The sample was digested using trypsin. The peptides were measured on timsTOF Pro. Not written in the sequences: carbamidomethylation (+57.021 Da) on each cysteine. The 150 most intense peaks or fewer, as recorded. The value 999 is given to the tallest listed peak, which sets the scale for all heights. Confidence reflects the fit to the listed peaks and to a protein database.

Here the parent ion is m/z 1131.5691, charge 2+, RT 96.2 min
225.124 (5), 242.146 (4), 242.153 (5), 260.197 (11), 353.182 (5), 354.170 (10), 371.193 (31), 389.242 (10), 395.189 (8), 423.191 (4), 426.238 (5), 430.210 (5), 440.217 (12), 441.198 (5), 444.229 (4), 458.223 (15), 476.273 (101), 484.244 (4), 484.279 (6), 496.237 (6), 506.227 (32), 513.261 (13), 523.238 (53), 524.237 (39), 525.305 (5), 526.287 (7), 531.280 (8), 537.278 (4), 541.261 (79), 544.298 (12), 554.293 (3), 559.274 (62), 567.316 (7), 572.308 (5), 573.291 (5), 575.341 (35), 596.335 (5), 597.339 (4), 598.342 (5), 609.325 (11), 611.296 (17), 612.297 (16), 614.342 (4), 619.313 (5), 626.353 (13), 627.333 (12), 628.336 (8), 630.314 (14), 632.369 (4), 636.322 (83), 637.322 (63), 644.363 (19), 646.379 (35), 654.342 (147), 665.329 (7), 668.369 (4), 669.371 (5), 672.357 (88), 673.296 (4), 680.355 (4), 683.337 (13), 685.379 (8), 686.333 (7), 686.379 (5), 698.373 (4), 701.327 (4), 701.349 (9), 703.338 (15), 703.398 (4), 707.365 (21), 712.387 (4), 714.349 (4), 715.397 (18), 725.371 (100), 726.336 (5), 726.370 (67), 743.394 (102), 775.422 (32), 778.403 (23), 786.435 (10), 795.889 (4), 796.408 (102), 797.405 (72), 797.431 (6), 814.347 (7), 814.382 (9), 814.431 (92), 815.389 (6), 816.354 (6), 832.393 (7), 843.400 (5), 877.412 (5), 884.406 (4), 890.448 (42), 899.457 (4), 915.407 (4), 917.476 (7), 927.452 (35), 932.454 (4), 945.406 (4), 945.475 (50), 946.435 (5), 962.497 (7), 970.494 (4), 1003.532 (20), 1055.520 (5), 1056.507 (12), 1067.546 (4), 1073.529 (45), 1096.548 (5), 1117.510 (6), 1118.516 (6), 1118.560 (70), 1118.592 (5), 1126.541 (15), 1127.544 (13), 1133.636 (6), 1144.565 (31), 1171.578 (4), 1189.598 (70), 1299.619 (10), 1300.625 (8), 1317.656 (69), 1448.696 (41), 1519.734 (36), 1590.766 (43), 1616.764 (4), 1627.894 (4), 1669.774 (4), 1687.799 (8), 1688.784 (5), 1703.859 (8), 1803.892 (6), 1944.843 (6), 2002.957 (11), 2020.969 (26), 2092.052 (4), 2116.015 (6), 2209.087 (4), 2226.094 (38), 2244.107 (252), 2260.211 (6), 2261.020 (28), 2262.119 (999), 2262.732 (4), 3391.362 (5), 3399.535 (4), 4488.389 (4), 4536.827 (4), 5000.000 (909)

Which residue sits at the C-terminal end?
Residue: lysine (K).

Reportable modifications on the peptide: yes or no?
No, none to report.

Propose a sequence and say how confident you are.
QLESTIAAMQADLDEAVSELK - 99%

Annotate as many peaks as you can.
b2-NH3 225.124; b2 242.153; y2 260.197; b3-H2O 353.182; b3-NH3 354.170; b3 371.193; y3 389.242; b4-H2O 440.217; b4-NH3 441.198; b4 458.223; y4 476.273; a5 531.280; b5-H2O 541.261; b5 559.274; y5 575.341; a6 644.363; y6 646.379; b6-H2O 654.342; b6 672.357; a7 715.397; b7 743.394; y7 775.422; a8 786.435; y15²⁺ 795.889; b8 814.431; y8 890.448; a9 917.476; b9 945.475; y9 1003.532; b10-H2O 1055.520; b10-NH3 1056.507; b10 1073.529; y10 1118.560; b11 1144.565; y11-H2O 1171.578; y11 1189.598; y12 1317.656; y13 1448.696; y14 1519.734; y15 1590.766; b15 1616.764; b16-H2O 1669.774; b16 1687.799; y16 1703.859; y19 2020.969; b20 2116.015; parent 2262.119

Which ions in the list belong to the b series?
b2, b3, b4, b5, b6, b7, b8, b9, b10, b11, b15, b16 and b20.